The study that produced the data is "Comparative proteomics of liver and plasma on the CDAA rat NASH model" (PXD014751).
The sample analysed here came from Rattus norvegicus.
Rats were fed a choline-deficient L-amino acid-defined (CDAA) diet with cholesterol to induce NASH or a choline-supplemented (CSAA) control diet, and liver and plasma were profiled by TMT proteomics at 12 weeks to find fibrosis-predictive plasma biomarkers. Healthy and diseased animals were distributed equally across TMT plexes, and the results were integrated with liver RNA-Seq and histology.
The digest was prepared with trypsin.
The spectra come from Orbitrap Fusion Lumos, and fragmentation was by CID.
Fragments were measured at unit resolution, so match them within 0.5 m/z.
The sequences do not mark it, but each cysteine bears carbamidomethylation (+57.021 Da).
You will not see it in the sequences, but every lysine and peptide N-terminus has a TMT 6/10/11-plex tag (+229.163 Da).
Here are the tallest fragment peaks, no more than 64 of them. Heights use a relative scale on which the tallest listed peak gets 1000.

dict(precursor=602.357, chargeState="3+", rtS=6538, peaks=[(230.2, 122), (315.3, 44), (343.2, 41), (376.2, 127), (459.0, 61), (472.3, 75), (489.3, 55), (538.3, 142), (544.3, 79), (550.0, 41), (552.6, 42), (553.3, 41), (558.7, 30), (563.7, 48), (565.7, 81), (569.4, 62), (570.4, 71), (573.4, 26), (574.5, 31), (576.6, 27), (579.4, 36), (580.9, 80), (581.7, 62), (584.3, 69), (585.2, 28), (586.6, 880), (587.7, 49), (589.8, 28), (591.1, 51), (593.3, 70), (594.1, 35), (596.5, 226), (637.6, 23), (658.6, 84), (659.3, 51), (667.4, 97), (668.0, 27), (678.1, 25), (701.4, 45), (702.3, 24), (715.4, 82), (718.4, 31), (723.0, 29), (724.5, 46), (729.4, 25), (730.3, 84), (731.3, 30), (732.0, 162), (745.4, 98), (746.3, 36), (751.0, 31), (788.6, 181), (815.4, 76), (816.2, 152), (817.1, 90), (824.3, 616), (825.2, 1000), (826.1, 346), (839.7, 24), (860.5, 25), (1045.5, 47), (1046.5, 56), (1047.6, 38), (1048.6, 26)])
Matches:
  IEEEKDNLK	high, 98%
Share of listed intensity explained: 20% | Bonds covered: 6 of 8 | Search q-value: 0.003 | Source protein: Cytochrome P450 2C23 (Cyp2c23, P24470) | Location: 275-283 | Organism: Rattus norvegicus | Neutral mass: 1804.049 Da | Order taken from the database: D6-N7
Annotation:
ion	m/z
precursor-H2O(3+)	596.5
y8(2+)	732.0
y5(2+)	538.3
y1	376.2
y7(2+)	667.4
b7(2+) or y7-H2O(2+)	658.6
b4	730.3
b8(2+)	715.4
b5(2+)	544.3
y2	489.3
a1	315.3
b1	343.2
y4	718.4
b4 iso1	731.3
a3	573.4